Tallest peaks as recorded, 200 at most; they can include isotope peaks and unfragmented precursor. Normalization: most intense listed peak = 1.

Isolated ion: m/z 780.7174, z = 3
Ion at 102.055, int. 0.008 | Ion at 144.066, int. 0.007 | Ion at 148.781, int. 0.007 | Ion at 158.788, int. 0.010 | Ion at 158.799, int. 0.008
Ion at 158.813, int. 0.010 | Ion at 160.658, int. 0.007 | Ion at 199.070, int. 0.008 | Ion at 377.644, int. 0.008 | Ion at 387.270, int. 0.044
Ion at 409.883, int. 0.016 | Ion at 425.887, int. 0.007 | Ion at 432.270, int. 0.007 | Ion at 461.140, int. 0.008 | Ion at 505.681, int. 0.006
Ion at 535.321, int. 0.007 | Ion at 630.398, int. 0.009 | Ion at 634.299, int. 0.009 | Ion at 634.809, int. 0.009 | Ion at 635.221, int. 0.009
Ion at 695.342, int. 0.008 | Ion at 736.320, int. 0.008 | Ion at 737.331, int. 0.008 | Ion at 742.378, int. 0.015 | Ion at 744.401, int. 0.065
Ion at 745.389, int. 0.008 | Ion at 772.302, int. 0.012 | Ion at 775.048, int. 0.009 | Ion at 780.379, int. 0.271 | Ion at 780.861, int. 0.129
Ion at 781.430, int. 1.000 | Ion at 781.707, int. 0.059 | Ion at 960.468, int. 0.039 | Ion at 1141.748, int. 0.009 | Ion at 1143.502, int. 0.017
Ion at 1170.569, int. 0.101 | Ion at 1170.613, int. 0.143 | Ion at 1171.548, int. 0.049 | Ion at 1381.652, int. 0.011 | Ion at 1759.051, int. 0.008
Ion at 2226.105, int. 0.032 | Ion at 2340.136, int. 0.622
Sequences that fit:
  DGLRNPETASEPLSEPESQRK 60%
Fragment ions: 744.401 [y6] | 960.468 [y8] | 1170.613 [y10] | 742.378 [y20^3+] | 634.299 [b12^2+] | 775.048 [precursor-NH3^3+] | 1170.569 [precursor^2+] | 2340.136 [precursor] | 102.055 [E immonium]

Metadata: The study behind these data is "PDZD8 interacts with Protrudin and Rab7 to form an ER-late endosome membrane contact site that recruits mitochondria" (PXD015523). Source species: Homo sapiens. The sample: strain: HCT116; material: cells; treatment: DSP crosslinking; extract: immunoprecipitation, on-bead tryptic digest. Digestion protease: trypsin. Tandem mass spectra were obtained on Q Exactive Plus. Fragment peaks have been charge-reduced to 1+ wherever their charge could be determined.